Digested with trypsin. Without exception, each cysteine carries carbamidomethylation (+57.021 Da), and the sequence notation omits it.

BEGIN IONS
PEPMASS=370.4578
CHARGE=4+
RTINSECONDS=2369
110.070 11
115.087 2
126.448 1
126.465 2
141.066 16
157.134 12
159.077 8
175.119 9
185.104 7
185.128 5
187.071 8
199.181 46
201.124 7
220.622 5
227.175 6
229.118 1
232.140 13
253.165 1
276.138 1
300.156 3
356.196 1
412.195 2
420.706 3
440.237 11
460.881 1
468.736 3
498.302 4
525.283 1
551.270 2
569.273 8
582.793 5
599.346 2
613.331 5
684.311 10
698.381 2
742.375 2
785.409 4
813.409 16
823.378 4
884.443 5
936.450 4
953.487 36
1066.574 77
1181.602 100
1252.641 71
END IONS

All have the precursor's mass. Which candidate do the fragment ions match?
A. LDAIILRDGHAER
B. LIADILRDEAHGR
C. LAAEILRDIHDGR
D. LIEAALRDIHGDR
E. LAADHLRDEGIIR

Chosen: B (LIADILRDEAHGR). Count the b and y ions that match: 9 for A, 14 for B, 4 for C, 4 for D and 2 for E.

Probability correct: 0.99
Fragment matches: y1 175.119, y2 232.140, y3++ 185.104, y4 440.237, y4++ 220.622, y5 569.273, y6 684.311, y7++ 420.706, y8 953.487, y9 1066.574, y9+++ 356.196, y10 1181.602, y11 1252.641, b2 227.175, y5-H2O 551.270, y5-H2O++ 276.138, y7-NH3 823.378, y7-NH3++ 412.195, y8-NH3++ 468.736, y9-NH3++ 525.283, y10-NH3++ 582.793, a2 199.181, internal IA-CO 157.134, internal AD-CO 159.077, internal IA 185.128, internal AD 187.071, internal DI-CO 201.124, internal DI 229.118, internal IAD 300.156, internal DILR 498.302, imm(H) 110.070